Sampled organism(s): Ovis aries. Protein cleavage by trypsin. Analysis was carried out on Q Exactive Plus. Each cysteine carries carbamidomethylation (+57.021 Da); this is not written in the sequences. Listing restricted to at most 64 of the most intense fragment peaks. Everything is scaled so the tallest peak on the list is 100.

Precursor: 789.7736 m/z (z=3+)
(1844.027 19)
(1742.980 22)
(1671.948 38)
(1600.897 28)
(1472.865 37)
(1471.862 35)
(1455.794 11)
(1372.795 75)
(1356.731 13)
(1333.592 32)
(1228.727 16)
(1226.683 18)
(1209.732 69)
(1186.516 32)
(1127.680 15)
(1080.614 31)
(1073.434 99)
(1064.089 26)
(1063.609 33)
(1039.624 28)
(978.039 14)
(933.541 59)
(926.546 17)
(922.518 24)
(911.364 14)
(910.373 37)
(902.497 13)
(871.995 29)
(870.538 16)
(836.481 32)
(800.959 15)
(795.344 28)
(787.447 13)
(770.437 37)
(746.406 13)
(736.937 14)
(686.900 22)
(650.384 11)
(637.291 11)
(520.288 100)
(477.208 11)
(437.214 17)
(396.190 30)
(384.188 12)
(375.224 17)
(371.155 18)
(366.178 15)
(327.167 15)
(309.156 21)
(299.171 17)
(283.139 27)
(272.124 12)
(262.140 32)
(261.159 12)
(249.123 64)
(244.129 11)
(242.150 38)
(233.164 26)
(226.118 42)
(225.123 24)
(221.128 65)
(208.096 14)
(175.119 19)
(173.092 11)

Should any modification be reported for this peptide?
None.

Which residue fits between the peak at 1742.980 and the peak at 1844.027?
The two peaks differ by 101.047; this matches threonine (T), residue mass 101.048.

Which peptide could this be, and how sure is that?
LQGPQTAAEVYGILRPQGLLDK, probability 99%

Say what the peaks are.
mz,ion
225.123,b2-NH3+
242.150,b2+
244.129,y2-H2O+
262.140,y2+
272.124,internal AAE
283.139,internal QGP
299.171,b3+
309.156,internal PQT-H2O
327.167,internal PQT
375.224,y3+
384.188,internal GPQT
686.900,y12++
770.437,y7+
800.959,y14++
836.481,y15++
871.995,y16++
922.518,y17++
926.546,y8+
978.039,y18-NH3++
1039.624,y9+
1209.732,y11+
1372.795,y12+
1471.862,y13+
1472.865,y13+ isotope
1600.897,y14+
1671.948,y15+
1742.980,y16+
1844.027,y17+

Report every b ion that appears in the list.
b2 and b3.

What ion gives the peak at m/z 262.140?
You are looking at y2+ at m/z 262.140, which corresponds to the last 2 residues (DK), charge 1+.